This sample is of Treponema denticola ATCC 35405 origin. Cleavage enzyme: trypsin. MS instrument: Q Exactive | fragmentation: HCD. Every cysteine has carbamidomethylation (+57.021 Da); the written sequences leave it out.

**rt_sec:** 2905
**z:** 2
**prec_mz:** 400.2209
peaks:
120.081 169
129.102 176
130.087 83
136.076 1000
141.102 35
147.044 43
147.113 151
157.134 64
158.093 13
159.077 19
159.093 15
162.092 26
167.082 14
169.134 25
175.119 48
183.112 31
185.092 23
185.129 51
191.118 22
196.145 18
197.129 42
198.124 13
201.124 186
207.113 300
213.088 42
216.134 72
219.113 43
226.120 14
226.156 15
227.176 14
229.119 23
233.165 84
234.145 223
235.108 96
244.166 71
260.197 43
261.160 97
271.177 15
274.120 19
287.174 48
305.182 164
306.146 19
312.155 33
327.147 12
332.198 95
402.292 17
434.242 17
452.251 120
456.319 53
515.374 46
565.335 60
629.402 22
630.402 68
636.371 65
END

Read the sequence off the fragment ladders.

The 2+ precursor at m/z 400.2209 corresponds to a neutral mass of 798.427 Da.

y ions read from the C-terminal end; the starting point is water plus a proton (19.018):
y1 147.113: +128.095 = K
y2 234.145: +87.032 = S
y3 305.182: +71.037 = A
y4 452.251: +147.069 = F
y5 565.335: +113.084 = L/I
y6 636.371: +71.036 = A
Last y ion to whole peptide (MH+): 163.06 = Y

The matched peptide is YALFASK, calculated mass 798.428 Da. The mass differences alone cannot distinguish L from I.

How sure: very strong, 99%
Peak assignments: 120.081 imm. F | 129.102 y1-H2O | 130.087 y1-NH3 | 136.076 imm. Y | 147.113 y1 | 157.134 internal-AL-CO | 159.077 internal-AS | 185.129 internal-AL | 191.118 internal-FA-CO | 207.113 a2 | 216.134 y2-H2O | 219.113 internal-FA | 233.165 internal-LF-CO | 234.145 y2 | 235.108 b2 | 261.160 internal-LF | 287.174 y3-H2O | 305.182 y3 | 306.146 internal-FAS | 332.198 internal-ALF | 434.242 y4-H2O | 452.251 y4 | 565.335 y5 | 636.371 y6